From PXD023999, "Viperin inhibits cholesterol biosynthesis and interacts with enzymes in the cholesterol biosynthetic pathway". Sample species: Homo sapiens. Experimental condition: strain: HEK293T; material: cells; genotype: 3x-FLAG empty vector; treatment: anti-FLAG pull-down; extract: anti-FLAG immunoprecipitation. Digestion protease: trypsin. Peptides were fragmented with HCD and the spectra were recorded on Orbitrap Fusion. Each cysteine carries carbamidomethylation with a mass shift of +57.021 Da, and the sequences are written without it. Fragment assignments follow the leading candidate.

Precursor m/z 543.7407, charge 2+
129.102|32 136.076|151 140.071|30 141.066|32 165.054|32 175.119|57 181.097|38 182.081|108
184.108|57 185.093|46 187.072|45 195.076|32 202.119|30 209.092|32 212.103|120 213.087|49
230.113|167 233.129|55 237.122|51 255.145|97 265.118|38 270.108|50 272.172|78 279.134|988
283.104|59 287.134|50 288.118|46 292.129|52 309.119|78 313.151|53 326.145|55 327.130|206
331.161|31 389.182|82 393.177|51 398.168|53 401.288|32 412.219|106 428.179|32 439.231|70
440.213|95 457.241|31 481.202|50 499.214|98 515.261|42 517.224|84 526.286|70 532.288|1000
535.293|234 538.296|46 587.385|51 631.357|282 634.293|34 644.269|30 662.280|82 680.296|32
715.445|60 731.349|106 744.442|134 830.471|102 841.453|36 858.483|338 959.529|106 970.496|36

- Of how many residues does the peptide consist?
  It contains 9 residues.

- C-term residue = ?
  Residue: tyrosine (Y).

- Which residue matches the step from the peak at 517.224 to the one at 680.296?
  The separation is 163.072, consistent with tyrosine (Y) at residue mass 163.063.

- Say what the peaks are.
  y1 at 182.081 | y2 at 279.134 | b2 at 187.072 | b3 at 288.118 | b5 at 517.224 | b6 at 680.296 | y3-18 at 389.182 | b3-18 at 270.108 | b4-18 at 398.168 | b5-18 at 499.214 | b6-18 at 662.280 | internal TQT-18 at 313.151 | internal TQT at 331.161 | internal QTY at 393.177 | Imm-Y at 136.076

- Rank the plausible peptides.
  ADTQTYQPY
ID confidence: 0.99